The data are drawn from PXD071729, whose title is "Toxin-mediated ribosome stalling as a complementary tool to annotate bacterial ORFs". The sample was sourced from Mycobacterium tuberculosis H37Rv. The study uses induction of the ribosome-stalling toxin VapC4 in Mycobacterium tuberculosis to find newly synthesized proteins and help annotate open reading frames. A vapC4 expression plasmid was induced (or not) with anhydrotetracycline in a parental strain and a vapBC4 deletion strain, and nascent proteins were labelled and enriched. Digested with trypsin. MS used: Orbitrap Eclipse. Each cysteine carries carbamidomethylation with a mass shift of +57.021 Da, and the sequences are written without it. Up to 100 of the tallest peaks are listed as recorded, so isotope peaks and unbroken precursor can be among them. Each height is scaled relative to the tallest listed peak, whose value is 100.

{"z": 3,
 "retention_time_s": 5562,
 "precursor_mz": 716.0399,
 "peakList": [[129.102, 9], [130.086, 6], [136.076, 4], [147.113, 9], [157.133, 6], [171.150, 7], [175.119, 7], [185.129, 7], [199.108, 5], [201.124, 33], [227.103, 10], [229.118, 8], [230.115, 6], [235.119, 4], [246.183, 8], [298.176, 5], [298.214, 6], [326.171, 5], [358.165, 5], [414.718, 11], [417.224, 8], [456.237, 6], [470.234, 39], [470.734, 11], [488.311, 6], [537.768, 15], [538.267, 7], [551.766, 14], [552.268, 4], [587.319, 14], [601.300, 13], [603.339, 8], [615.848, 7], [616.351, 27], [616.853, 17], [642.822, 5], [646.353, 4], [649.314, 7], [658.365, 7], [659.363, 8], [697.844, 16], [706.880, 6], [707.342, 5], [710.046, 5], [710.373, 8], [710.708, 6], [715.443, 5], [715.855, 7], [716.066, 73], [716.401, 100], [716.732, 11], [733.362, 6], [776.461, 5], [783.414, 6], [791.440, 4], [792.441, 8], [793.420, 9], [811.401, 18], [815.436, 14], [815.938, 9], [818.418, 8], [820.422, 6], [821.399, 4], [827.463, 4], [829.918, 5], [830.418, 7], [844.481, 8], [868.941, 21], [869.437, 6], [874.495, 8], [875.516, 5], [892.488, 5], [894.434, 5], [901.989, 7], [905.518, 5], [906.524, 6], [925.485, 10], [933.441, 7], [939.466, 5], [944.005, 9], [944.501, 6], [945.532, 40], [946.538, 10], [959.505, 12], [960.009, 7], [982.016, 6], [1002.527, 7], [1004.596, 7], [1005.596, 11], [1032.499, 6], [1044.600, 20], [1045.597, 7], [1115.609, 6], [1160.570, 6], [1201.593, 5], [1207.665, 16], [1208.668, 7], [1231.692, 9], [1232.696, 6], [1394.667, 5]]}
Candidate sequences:
#1 DLDKTTHQYVTQIDELVK - 99%
Molecular formula: C94H152N24O33; Calculated mass: 2145.0954 Da; Precursor error: +1.2 ppm; Explained intensity: 39%; Protein match: Ribosome-recycling factor (frr, P9WGY1); Organism: Mycobacterium tuberculosis; Observed mass: 2145.098 Da; Order taken from the database: D1-L2, K4-H7, Q12-I13
Fragment assignments: 129.102 y1-18, 130.086 y1-17, 136.076 Imm-Y, 147.113 y1, 201.124 a2, 229.118 b2, 230.115 internal-TQ, 246.183 y2, 358.165 internal-IDE, 470.234 b8^2, 470.734 b8^2 M+1, 488.311 y4, 551.766 b9^2, 552.268 b9^2 M+1, 601.300 b10^2, 603.339 y5, 642.822 b11-18^2, 659.363 y11-18^2, 707.342 b12-17^2, 710.046 prec-18^3, 710.373 prec-17^3, 710.708 prec-17^3 M+1, 811.401 b7, 821.399 b14-17^2, 827.463 y7-17, 829.918 b14^2, 830.418 b14^2 M+1, 844.481 y7, 894.434 b15^2, 901.989 y15^2, 939.466 b8, 945.532 y8, 946.538 y8 M+1, 959.505 y16^2, 960.009 y16^2 M+1, 1044.600 y9, 1045.597 y9 M+1, 1201.593 b10, 1207.665 y10, 1208.668 y10 M+1